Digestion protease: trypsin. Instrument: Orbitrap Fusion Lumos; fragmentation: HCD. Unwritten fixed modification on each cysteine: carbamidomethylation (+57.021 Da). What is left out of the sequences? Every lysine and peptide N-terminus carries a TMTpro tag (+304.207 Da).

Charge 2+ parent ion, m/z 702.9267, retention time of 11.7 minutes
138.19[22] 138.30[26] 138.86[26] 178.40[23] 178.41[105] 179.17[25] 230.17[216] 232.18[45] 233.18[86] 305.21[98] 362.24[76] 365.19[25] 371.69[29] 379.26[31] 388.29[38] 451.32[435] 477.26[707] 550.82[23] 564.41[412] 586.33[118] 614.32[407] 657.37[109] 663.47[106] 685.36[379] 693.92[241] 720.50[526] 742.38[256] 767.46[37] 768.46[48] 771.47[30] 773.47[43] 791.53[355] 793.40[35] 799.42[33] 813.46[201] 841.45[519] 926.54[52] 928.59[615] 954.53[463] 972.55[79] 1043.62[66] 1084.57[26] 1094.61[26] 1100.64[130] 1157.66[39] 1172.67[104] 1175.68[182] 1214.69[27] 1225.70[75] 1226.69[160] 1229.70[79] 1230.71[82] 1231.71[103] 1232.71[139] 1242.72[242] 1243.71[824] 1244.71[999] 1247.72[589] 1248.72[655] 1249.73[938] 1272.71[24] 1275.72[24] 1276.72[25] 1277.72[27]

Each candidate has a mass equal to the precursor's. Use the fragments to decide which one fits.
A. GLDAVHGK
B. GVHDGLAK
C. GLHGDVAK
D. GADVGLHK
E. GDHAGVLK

Selected: E, GDHAGVLK. Series b and y, matched ions: 4 for A, 4 for B, 4 for C, 4 for D and 15 for E.

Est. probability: 99%
Labelled peaks:
- 451.32: y1
- 564.41: y2
- 663.47: y3
- 720.50: y4
- 791.53: y5
- 928.59: y6
- 1043.62: y7
- 362.24: b1
- 477.26: b2
- 614.32: b3
- 685.36: b4
- 742.38: b5
- 371.69: b5 2+
- 841.45: b6
- 954.53: b7
- 586.33: a3
- 657.37: a4
- 813.46: a6
- 926.54: a7
- 693.92: parent-H2O 2+
- 365.19: int(HAGV)
- 305.21: whole tag